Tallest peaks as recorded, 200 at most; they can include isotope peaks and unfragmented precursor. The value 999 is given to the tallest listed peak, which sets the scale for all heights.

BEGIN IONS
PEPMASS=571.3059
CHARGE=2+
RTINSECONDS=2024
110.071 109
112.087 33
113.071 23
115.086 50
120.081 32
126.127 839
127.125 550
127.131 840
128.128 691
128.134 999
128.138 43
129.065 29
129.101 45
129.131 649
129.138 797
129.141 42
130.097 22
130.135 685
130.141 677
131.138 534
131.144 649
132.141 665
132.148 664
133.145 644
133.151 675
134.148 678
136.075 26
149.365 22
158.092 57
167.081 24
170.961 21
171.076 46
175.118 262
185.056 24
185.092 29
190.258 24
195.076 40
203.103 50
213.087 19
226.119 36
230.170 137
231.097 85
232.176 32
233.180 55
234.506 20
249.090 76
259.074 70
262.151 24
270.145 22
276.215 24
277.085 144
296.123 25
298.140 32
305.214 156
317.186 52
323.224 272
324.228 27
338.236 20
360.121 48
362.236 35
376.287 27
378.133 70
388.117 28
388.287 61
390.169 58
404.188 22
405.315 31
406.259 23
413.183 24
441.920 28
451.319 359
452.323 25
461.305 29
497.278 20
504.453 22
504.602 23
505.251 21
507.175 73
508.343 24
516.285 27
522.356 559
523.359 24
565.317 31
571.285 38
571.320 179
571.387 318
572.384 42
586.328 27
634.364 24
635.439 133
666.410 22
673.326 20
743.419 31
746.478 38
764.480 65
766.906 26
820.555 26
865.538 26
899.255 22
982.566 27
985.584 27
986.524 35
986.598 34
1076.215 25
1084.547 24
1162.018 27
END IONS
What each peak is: 451.319 y1 +K[TMTpro], 522.356 y2 +A, 635.439 y3 +I, 764.480 y4 +E, 231.097 b2 +TE, 378.133 b3 +M[Oxidation], 507.175 b4 +E, 746.478 y4-H2O, 213.087 b2-H2O, 360.121 b3-H2O, 203.103 a2, 390.169 int(M[Oxidation]EI), 305.214 tag ion, 126.127 tag reporter, 127.125 tag reporter, 127.131 tag reporter, 128.128 tag reporter, 128.134 tag reporter, 128.138 tag reporter, 129.131 tag reporter, 129.138 tag reporter, 129.141 tag reporter, 130.135 tag reporter, 130.141 tag reporter, 131.138 tag reporter, 131.144 tag reporter, 132.141 tag reporter, 132.148 tag reporter, 133.145 tag reporter, 133.151 tag reporter, 134.148 tag reporter, 452.323 y1 iso1, 523.359 y2 iso1
Interpretation: TEM[Oxidation]EIAK[TMTpro]
Est. probability: 0.99
Modifications: oxidation on M3 and a TMTpro tag on K7
Molecular formula: C42[13C]7H85N9[15N]2O17S
Theoretical neutral mass: 1140.6021 Da
Error: -4.3 ppm
Intensity explained: 79%
Bonds covered: 5 of 6
Protein match: Leiomodin-1 (LMOD1, P29536)
Residues: 433-439

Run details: Material from Homo sapiens was analysed. The peptides result from digestion with trypsin. Instrument: Orbitrap Exploris 480; fragmentation: HCD.